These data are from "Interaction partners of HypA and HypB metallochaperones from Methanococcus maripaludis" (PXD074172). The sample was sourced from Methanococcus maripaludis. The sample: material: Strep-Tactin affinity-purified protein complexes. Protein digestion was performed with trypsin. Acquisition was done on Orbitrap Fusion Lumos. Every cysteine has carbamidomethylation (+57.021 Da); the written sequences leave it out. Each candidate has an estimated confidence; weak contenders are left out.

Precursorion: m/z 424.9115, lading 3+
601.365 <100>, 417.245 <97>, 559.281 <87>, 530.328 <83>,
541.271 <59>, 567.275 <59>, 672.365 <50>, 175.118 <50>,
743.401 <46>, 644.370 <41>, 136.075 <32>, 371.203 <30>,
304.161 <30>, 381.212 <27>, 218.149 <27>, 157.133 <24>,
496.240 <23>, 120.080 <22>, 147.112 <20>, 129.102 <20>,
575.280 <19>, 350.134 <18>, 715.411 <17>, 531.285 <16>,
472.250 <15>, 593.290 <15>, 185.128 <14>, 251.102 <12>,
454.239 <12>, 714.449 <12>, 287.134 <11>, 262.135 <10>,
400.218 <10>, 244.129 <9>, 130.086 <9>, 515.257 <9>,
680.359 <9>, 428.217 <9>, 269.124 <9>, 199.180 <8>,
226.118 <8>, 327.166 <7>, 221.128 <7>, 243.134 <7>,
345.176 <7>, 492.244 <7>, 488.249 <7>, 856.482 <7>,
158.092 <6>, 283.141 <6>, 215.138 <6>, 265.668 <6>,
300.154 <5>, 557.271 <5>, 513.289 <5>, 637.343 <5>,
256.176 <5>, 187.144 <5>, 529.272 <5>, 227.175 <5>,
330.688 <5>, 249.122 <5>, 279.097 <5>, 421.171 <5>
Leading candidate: RVDTSLALLER
Probability: 99%
Modified residues: none; Formula: C54H97N17O18; Intensity explained: 67%; Neutral mass: 1271.713 Da; Peptide ends: one end was not made by the enzyme; Stretches of unproven order: R1-V2
Peak assignments:
* 120.08 = b2-17^2
* 157.13 = LA-28 internal
* 158.09 = y1-17
* 175.12 = y1
* 185.13 = LA internal
* 199.18 = LL-28 internal
* 215.14 = LE-28 internal
* 227.18 = LL internal
* 243.13 = LE internal
* 256.18 = b2
* 265.67 = y4^2
* 287.13 = y2-17
* 304.16 = y2
* 371.20 = b3
* 400.22 = y3-17
* 417.25 = y3
* 454.24 = b4-18
* 472.25 = b4
* 530.33 = y4
* 531.29 = a5
* 541.27 = b5-18
* 559.28 = b5
* 601.37 = y5
* 644.37 = a6
* 672.37 = b6
* 714.45 = y6
* 715.41 = a7
* 743.40 = b7
* 856.48 = b8